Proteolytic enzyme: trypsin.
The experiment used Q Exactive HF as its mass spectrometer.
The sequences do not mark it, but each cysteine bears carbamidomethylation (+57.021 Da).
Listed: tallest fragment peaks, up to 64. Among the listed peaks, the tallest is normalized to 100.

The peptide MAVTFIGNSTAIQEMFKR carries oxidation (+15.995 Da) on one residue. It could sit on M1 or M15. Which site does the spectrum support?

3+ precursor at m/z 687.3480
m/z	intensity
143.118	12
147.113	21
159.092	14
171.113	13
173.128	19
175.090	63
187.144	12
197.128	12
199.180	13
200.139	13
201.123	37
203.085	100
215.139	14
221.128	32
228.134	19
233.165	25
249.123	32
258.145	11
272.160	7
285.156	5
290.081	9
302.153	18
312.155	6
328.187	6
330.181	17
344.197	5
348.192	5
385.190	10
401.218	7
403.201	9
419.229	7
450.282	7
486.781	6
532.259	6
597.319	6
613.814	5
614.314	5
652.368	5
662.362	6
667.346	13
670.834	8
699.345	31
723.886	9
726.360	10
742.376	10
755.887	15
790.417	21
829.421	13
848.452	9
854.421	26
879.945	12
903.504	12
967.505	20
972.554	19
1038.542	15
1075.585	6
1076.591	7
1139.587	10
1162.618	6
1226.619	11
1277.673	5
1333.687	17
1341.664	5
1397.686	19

MAVTFIGNSTAIQEM(ox)FKR, with M15 as the site. The evidence from b2 at 203.085, y12++ at 699.345 and y6 at 854.421 fits M15 and not M1.

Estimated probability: 99%
Marked peaks:
450.282,y3
597.319,y4
726.360,y5
854.421,y6
967.505,y7
1038.542,y8
1139.587,y9
1226.619,y10
613.814,y10++
670.834,y11++
1397.686,y12
699.345,y12++
755.887,y13++
829.421,y14++
879.945,y15++
203.085,b2
302.153,b3
403.201,b4
662.362,y5-CH4SO
790.417,y6-CH4SO
903.504,y7-CH4SO
1075.585,y9-CH4SO
1162.618,y10-CH4SO
1333.687,y12-CH4SO
667.346,y12-CH4SO++
723.886,y13-CH4SO++
385.190,b4-H2O
532.259,b5-H2O
175.090,a2
143.118,internal AV-CO
171.113,internal AV
173.128,internal VT-CO
201.123,internal VT
221.128,internal TF-CO
249.123,internal TF
272.160,internal AVT
285.156,internal IGN
330.181,internal VTF-H2O
348.192,internal VTF
419.229,internal AVTF
614.314,y10++ 13C
1076.591,y9-CH4SO 13C